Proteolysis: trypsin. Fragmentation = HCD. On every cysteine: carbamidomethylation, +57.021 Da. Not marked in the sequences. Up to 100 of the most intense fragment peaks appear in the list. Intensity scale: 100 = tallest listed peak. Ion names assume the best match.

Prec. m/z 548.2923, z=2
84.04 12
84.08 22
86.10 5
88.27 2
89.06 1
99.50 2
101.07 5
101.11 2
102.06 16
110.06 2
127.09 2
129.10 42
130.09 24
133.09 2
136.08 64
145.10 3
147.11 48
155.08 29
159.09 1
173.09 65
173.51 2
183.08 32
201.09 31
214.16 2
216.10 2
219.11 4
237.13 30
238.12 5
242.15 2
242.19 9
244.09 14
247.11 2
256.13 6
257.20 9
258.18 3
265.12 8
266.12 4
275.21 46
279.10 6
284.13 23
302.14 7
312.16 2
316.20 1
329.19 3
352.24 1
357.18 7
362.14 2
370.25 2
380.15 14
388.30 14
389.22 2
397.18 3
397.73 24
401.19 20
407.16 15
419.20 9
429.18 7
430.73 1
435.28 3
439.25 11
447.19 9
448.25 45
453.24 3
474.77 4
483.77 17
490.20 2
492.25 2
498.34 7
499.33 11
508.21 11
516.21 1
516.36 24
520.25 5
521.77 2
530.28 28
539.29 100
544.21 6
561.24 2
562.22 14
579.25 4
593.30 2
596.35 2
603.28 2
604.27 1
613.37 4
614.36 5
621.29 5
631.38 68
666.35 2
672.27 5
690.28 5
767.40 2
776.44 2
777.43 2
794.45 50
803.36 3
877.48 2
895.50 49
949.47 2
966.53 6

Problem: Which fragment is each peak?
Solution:
539.29  p-H2O++
631.38  y5
173.09  a2
136.08  imm(Y)
794.45  y6
895.50  y7
147.11  y1
275.21  y2
448.25  y7++
129.10  y1-H2O
183.08  b2-H2O
201.09  b2
237.13  internal TY-CO
516.36  y4
397.73  y6++
130.09  y1-NH3
284.13  b3-H2O
84.08  imm(K-NH3)
483.77  y8++
102.06  a1
407.16  internal YDQ
380.15  internal TYD
562.22  b5-H2O
388.30  y3
244.09  internal DQ
84.04  imm(E-H2O)
499.33  y4-NH3
508.21  internal TYDQ
439.25  y7-H2O++
447.19  b4-H2O
257.20  y2-H2O
242.19  internal IK
265.12  internal TY
302.14  b3
498.34  y4-H2O
357.18  internal DQI
279.10  internal YD
966.53  y8
690.28  b6-H2O
614.36  y5-NH3
86.10  imm(L/I)
101.07  imm(Q)
520.25  internal YDQI
613.37  y5-H2O
474.77  y8-H2O++
803.36  b7-H2O
258.18  y2-NH3
877.48  y7-H2O
242.15  internal QI
776.44  y6-H2O
777.43  y6-NH3
214.16  internal QI-CO
370.25  internal QIK
216.10  internal DQ-CO
949.47  b8
101.11  imm(K)
247.11  internal TY-H2O
362.14  internal TYD-H2O
389.22  y6-NH3++
316.20  y5++

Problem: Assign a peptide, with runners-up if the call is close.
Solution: EATYDQIKK
Conf.: secure, 99%

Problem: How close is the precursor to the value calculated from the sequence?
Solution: The theoretical value, m/z 548.2877, yields a relative error of +8.4 ppm.

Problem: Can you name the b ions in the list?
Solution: b2, b3 and b8.